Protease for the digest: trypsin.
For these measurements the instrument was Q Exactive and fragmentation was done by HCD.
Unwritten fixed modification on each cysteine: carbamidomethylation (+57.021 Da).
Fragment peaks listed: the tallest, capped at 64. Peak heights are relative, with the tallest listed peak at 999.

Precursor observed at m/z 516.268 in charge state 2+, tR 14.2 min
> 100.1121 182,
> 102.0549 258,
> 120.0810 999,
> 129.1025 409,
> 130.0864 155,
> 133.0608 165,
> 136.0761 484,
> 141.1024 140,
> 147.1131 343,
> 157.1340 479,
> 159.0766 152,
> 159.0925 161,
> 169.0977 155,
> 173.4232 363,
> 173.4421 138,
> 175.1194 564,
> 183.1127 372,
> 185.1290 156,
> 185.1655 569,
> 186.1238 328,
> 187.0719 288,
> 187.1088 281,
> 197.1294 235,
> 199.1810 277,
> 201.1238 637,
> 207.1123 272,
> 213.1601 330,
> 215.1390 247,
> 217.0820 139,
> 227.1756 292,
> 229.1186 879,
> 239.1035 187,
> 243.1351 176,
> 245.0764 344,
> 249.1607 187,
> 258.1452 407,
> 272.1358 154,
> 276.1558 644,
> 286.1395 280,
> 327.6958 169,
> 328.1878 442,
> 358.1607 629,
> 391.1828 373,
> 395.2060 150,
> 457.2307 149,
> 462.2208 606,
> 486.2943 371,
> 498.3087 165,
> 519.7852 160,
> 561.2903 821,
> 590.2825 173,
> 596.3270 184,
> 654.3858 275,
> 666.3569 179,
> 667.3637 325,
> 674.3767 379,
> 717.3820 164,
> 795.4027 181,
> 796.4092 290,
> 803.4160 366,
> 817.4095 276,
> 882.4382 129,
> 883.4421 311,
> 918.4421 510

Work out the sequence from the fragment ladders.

The precursor ion at m/z 516.268 carries charge 2+, so its neutral mass is 1030.521 Da.

We read the y series from the C-terminus, starting from water plus a proton (19.018):
y1 147.1131: +128.0953 = K
y2 276.1558: +129.0427 = E
y3 391.1828: +115.0270 = D
y4 462.2208: +71.0380 = A
y5 561.2903: +99.0695 = V
y6 674.3767: +113.0864 = L/I
y7 803.4160: +129.0393 = E
y8 918.4421: +115.0261 = D
Subtracting the last y ion from MH+: 113.09 = L/I

b series read N-terminus first; origin at a proton (1.007):
b2 229.1186: +228.1113 = maybe D + L/I, or E + V, or M + P; order not shown
b3 358.1607: +129.0421 = E

It matches LDEIVADEK, which is 1030.518 Da by calculation. Telling L from I takes more than these masses.

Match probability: 99%
Ions assigned: 102.0549 is Imm-E, 129.1025 is y1-H2O, 130.0864 is y1-NH3, 147.1131 is y1, 201.1238 is a2, 229.1186 is b2, 258.1452 is y2-H2O, 276.1558 is y2, 286.1395 is int(VAD), 358.1607 is b3, 391.1828 is y3, 457.2307 is int(DEIV), 462.2208 is y4, 561.2903 is y5, 674.3767 is y6, 803.4160 is y7, 918.4421 is y8